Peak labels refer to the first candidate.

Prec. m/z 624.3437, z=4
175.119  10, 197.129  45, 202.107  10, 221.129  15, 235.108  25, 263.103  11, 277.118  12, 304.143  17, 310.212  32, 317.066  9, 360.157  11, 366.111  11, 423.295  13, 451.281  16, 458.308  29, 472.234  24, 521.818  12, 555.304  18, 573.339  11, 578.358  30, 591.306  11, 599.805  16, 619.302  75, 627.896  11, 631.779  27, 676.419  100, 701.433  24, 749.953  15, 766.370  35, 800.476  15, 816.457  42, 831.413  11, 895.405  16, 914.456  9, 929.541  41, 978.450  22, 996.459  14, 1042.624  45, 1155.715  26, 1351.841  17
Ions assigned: 175.12 [y1], 458.31 [y4], 573.34 [y5], 701.43 [y6], 816.46 [y7], 929.54 [y8], 1042.62 [y9], 521.82 [y9++], 1155.72 [y10], 578.36 [y10++], 627.90 [y11++], 1351.84 [y12], 676.42 [y12++], 451.28 [y12+++], 749.95 [y13++], 800.48 [y14++], 304.14 [b2], 472.23 [b4], 619.30 [b5], 766.37 [b6], 895.41 [b7], 996.46 [b8], 555.30 [b5-CH4SO], 831.41 [b7-CH4SO], 978.45 [b8-H2O], 591.31 [a5], 197.13 [int PV], 277.12 [int FE], 310.21 [int PVI], 423.30 [int PVIL]
Sequence: RM[+15.9949]PAFFETFPVILIDKDGIIR
P(correct): 0.99
PTMs: oxidation on M2; Precursor mass error: +0.1 ppm; Explained intensity: 85%; Backbone bonds with an ion: 16 of 20; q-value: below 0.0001; From protein: Photosystem II CP47 reaction center protein (psbB, D1J718); Protein's organism: Ectocarpus siliculosus; Precursor neutral mass: 2493.346 Da

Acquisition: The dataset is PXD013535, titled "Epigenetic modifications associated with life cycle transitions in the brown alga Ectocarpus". The material is from Ectocarpus siliculosus. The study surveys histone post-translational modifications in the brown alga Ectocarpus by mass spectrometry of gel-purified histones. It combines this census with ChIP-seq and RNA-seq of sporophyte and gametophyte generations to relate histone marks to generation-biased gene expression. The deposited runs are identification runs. Experimental condition: strain: Ec32; material: histones from isolated nuclei; extract: acid-extracted histones, SDS-PAGE gel band, protease digest. Protease: trypsin. Run on Q Exactive HF-X, fragmented with HCD.